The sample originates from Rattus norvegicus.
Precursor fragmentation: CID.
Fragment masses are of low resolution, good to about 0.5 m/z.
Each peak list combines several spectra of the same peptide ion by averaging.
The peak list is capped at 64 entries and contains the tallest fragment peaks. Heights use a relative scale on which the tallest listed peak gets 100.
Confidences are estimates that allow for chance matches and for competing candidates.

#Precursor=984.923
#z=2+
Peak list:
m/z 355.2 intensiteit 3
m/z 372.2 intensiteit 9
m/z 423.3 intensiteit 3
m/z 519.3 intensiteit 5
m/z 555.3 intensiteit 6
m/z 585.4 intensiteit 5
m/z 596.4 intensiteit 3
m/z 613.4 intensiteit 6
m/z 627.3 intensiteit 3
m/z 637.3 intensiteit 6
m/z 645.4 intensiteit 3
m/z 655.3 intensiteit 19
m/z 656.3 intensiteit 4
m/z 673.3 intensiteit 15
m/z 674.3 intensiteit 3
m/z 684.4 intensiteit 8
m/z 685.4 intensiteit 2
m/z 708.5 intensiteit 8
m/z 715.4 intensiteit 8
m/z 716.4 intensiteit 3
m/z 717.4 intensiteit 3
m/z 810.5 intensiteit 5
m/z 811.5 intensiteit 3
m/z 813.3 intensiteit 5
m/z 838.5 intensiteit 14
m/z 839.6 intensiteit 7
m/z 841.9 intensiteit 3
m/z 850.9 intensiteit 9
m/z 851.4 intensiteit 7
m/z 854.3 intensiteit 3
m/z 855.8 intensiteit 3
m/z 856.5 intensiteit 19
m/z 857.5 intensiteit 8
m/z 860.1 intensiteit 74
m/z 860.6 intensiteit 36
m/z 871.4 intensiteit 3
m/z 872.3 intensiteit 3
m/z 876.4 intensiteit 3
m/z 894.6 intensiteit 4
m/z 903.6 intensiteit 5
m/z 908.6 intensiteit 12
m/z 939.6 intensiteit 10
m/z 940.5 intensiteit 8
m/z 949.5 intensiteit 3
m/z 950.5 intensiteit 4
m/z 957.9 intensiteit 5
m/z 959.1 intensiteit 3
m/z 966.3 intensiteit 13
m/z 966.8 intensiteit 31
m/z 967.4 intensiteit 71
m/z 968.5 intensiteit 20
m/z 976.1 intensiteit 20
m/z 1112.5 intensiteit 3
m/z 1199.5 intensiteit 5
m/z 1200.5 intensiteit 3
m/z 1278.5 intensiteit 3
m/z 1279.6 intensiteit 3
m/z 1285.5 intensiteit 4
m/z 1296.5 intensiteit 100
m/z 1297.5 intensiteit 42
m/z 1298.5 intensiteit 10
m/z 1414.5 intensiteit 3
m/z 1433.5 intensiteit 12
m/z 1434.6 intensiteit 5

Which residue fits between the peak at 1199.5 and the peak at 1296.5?
Gap of 97.0 observed, consistent with residue mass 97.1 for proline (P).

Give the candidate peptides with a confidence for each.
YSPSTHPSEGLEENYCR - very high, 99%

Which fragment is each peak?
1296.5 (y11), 860.1 (y15^2), 1297.5 (y11 13C), 976.1 (precursor-H2O^2), 655.3 (b6-H2O), 673.3 (b6), 966.3 (y8-NH3), 1433.5 (y12), 850.9 (y15-H2O^2), 684.4 (y5), 555.3 (y4), 1434.6 (y12 13C), 1199.5 (y10), 903.6 (y16^2), 813.3 (y6), 656.3 (b6-H2O 13C), 1285.5 (b12), 1279.6 (y11-NH3), 645.4 (a6), 1278.5 (y11-H2O), 674.3 (b6 13C), 717.4 (y12^2), 1112.5 (y9), 1414.5 (b13), 1200.5 (y10 13C), 423.3 (y3-H2O), 685.4 (y5 13C)

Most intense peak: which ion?
m/z 1296.5 is identified as y11, representing the last 11 residues (PSEGLEENYCR), charge 1+.

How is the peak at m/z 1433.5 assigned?
The signal at m/z 1433.5 is annotated y12: the last 12 residues (HPSEGLEENYCR), charge 1+.

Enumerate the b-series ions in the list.
b6, b12 and b13.

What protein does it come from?
Plasminogen (Plg, Q01177), residues 137 to 153.